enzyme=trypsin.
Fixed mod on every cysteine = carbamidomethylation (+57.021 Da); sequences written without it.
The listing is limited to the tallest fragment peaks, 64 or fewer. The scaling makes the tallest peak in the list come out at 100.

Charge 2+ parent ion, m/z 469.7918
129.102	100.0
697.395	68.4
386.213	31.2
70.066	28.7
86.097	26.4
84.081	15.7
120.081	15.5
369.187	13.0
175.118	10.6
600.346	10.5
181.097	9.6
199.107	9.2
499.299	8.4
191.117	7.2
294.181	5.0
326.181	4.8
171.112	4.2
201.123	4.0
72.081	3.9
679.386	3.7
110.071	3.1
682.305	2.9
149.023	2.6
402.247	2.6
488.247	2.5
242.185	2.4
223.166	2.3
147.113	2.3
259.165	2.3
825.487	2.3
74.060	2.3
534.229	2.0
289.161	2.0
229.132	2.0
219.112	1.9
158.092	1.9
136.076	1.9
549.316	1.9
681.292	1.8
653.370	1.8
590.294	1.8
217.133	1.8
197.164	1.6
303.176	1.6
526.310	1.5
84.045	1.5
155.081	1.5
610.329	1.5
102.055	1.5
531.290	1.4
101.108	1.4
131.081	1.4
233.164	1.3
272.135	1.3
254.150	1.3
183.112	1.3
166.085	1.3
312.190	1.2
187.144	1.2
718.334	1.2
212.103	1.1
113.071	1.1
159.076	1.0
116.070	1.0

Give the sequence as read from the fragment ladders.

With m/z 469.7918 and charge 2+, the precursor has a neutral mass of 937.569 Da.

y ions in order from the C-terminus, measured from water plus a proton (19.018):
y1 175.118: +156.100 = R
y? 289.161: +114.043 = a gap consistent with N, or G + G
y? 386.213: +97.052 = P
y? 499.299: +113.086 = L/I
y? 600.346: +101.047 = T
y? 697.395: +97.049 = P
y? 825.487: +128.092 = K
What remains between the final y ion and the whole peptide (MH+)? 113.09 = L/I

From these steps alone: LKPTLP[114.043 Da]R. Leu and Ile weigh the same, so both are written L.

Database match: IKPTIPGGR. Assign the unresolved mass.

114.043 Da is GG, whose residues add up to 114.043.
Its calculated mass is 937.571 Da, and the precursor gives 937.569.

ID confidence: confident, 99%
Interpreted peaks:
y7	697.395
y4	386.213
imm. P	70.066
imm. L/I	86.097
imm. K-NH3	84.081
y4-NH3	369.187
y1	175.118
y6	600.346
internal PT-H2O	181.097
internal PT	199.107
y5	499.299
internal PTI-H2O	294.181
internal PT-CO	171.112
y7-H2O	679.386
b2	242.185
y8	825.487
imm. T	74.060
y3	289.161
y1-NH3	158.092
internal PG	155.081
imm. K	101.108
y3-NH3	272.135
internal PTI	312.190
internal PGG	212.103